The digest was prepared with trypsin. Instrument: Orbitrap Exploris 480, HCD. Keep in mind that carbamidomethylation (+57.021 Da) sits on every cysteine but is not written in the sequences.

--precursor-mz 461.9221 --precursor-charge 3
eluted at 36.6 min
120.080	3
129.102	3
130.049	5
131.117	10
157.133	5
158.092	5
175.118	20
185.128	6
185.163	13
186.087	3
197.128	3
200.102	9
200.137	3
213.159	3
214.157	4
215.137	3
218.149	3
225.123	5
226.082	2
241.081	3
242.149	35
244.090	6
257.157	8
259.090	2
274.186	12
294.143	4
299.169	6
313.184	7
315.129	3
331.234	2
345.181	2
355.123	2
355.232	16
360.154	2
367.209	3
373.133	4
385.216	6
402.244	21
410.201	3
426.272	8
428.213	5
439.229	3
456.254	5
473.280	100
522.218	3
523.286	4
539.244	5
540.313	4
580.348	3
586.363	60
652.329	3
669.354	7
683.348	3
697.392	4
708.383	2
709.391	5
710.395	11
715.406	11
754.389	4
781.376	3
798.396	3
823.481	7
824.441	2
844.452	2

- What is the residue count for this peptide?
  Residue count: 12.

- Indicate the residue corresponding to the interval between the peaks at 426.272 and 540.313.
  That is a gap of 114.041, so it matches asparagine (N) (residue mass 114.043).

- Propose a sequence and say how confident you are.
    LQLANEEIAQVR (confidence 0.99)

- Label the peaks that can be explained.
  {"157.133": "int. LA-CO", "158.092": "y1-NH3", "175.118": "y1", "185.128": "int. LA", "186.087": "int. AN", "200.102": "int. AQ", "225.123": "b2-NH3", "226.082": "int. NE-H2O", "241.081": "int. EE-H2O", "242.149": "b2", "244.090": "int. NE", "257.157": "y2-NH3", "259.090": "int. EE", "274.186": "y2", "299.169": "int. LAN", "313.184": "int. QLA", "315.129": "int. ANE", "355.123": "int. NEE-H2O", "355.232": "b3", "373.133": "int. NEE", "385.216": "y3-NH3", "402.244": "y3", "426.272": "b4", "428.213": "int. LANE", "473.280": "y4", "523.286": "b5-NH3", "540.313": "b5", "586.363": "y5", "652.329": "b6-NH3", "669.354": "b6", "697.392": "y6-H2O", "715.406": "y6", "781.376": "b7-NH3", "798.396": "b7", "844.452": "y7"}

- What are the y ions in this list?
  y1, y2, y3, y4, y5, y6 and y7.

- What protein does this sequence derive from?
  Transforming acidic coiled-coil-containing protein 3 (TACC3, Q9Y6A5), residues 775 to 786.

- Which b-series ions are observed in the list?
  b2, b3, b4, b5, b6 and b7.